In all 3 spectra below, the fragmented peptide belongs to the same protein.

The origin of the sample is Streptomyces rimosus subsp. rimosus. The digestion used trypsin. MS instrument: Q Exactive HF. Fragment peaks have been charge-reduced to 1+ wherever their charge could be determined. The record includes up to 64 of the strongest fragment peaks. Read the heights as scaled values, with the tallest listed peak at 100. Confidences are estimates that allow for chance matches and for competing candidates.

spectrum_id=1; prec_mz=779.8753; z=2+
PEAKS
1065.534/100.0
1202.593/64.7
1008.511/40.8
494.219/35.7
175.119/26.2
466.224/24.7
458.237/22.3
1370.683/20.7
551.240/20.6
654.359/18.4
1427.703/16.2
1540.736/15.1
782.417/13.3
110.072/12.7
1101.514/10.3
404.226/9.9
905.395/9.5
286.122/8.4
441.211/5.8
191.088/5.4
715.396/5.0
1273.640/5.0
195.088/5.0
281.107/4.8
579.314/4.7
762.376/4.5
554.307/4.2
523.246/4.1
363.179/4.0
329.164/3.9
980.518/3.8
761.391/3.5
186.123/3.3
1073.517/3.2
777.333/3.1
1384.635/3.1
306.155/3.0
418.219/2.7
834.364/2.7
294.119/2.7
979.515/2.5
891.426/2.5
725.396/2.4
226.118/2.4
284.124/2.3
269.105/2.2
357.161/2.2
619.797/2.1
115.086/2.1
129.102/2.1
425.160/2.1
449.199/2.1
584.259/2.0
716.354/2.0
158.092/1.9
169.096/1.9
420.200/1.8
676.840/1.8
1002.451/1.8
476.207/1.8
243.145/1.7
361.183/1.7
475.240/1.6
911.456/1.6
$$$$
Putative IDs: {"MGPAHGPEGAPVPADR": "almost certain, 99%"}
Peak annotations: 110.07: imm. H | 158.09: y1-NH3+ | 169.10: int PA | 175.12: y1+ | 195.09: int HG | 226.12: int GPA | 284.12: int GPE | 286.12: b3+ | 306.16: int PAH | 329.16: a4+ | 357.16: b4+ | 361.18: y3+ | 363.18: int GPAH | 441.21: y4-NH3+ | 458.24: y4+ | 466.22: a5+ | 476.21: b5-H2O+ | 494.22: b5+ | 523.25: a6+ | 551.24: b6+ | 654.36: y6+ | 676.84: y14-H2O++ | 725.40: y7+ | 777.33: b8+ | 782.42: y8+ | 834.36: b9+ | 905.40: b10+ | 911.46: y9+ | 1002.45: b11+ | 1008.51: y10+ | 1065.53: y11+ | 1073.52: a12+ | 1101.51: b12+ | 1202.59: y12+ | 1273.64: y13+ | 1370.68: y14+ | 1384.64: b15+ | 1427.70: y15+

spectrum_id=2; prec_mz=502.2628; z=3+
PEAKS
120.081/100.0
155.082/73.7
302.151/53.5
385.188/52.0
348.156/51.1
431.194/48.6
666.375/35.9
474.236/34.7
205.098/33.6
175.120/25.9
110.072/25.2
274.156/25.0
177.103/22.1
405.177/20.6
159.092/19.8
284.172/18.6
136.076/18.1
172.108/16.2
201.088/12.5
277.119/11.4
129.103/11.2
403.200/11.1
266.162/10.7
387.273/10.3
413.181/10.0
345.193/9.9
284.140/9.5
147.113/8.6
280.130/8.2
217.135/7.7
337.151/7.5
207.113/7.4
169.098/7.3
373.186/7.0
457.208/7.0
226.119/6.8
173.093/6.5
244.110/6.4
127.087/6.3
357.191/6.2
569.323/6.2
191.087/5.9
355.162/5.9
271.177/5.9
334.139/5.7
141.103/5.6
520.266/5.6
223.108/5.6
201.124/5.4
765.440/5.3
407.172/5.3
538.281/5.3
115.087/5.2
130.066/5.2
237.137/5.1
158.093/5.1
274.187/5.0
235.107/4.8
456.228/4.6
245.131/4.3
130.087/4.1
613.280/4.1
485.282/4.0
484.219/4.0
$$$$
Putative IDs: {"FSYGWVVPWVHK": "almost certain, 99%"}
Peak annotations: 110.07: imm. H | 120.08: imm. F | 129.10: y1-H2O+ | 130.09: y1-NH3+ | 136.08: imm. Y | 147.11: y1+ | 159.09: imm. W | 207.11: a2+ | 235.11: b2+ | 266.16: y2-H2O+ | 284.17: y2+ | 407.17: int YGW | 520.27: int PWVH | 569.32: y4+ | 666.38: y5+ | 765.44: y6+

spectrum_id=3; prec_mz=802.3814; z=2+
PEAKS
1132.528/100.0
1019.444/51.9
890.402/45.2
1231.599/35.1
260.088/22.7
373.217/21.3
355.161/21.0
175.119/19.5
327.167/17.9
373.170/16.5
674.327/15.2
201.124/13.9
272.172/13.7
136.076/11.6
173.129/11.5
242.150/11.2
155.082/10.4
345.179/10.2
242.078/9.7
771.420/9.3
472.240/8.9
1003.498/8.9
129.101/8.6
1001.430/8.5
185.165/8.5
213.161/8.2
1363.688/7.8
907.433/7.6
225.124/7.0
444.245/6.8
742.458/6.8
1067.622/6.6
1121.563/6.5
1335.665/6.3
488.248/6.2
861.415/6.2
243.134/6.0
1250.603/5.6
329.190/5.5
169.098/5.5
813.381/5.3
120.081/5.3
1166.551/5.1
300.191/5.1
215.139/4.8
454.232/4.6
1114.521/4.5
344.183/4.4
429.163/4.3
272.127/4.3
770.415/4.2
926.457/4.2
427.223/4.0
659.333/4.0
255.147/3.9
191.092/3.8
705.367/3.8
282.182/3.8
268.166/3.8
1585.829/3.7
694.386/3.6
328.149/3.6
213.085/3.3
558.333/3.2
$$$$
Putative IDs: {"GDSLVLESEWDTPR": "almost certain, 99%"}
Peak annotations: 173.13: int SL-CO | 175.12: y1+ | 185.17: int LV-CO | 201.12: int SL | 213.16: int LV | 215.14: int LE-CO | 225.12: int LE-H2O | 242.08: b3-H2O+ | 243.13: int LE | 255.15: y2-NH3+ | 260.09: b3+ | 272.17: y2+ | 282.18: int SLV-H2O | 300.19: int SLV | 345.18: a4+ | 355.16: b4-H2O+ | 373.17: b4+ | 373.22: y3+ | 444.25: a5+ | 454.23: b5-H2O+ | 472.24: b5+ | 488.25: y4+ | 674.33: y5+ | 890.40: y7+ | 1001.43: y8-H2O+ | 1019.44: y8+ | 1114.52: y9-H2O+ | 1132.53: y9+ | 1231.60: y10+

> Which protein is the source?
Trehalase (SRIMR7_32315, A0ABY3Z963).

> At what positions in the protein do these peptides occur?
MGPAHGPEGAPVPADR (76-91), GDSLVLESEWDTPR (96-109), FSYGWVVPWVHK (149-160).

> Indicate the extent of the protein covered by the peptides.
42 of 623 residues, which is 7%.